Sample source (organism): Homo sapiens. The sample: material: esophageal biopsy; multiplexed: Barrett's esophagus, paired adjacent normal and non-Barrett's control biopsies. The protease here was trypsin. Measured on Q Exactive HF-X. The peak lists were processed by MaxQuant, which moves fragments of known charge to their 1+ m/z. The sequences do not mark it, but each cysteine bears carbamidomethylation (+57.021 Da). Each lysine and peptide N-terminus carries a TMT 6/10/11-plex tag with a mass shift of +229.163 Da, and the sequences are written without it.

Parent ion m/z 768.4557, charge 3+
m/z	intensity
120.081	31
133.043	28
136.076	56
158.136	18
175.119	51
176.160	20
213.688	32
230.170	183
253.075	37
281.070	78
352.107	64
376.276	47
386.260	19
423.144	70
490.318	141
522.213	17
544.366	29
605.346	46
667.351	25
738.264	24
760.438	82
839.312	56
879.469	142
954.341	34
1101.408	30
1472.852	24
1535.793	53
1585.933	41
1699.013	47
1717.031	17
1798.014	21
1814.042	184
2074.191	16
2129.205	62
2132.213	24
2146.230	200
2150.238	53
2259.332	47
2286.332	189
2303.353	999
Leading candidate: TEEREQIKLLN[+0.9840]NK
Confidence: medium
Annotated peaks:
120.081	31	?
133.043	28	?
136.076	56	?
158.136	18	?
175.119	51	?
176.160	20	?
213.688	32	?
230.170	183	cleaved tag
253.075	37	?
281.070	78	?
352.107	64	?
376.276	47	y1
386.260	19	?
423.144	70	?
490.318	141	y2
522.213	17	?
544.366	29	?
605.346	46	y3
667.351	25	?
738.264	24	?
760.438	82	?
839.312	56	?
879.469	142	?
954.341	34	?
1101.408	30	?
1472.852	24	b8
1535.793	53	?
1585.933	41	b9
1699.013	47	b10
1717.031	17	?
1798.014	21	?
1814.042	184	b11
2074.191	16	?
2129.205	62	?
2132.213	24	?
2146.230	200	?
2150.238	53	?
2259.332	47	?
2286.332	189	?
2303.353	999	precursor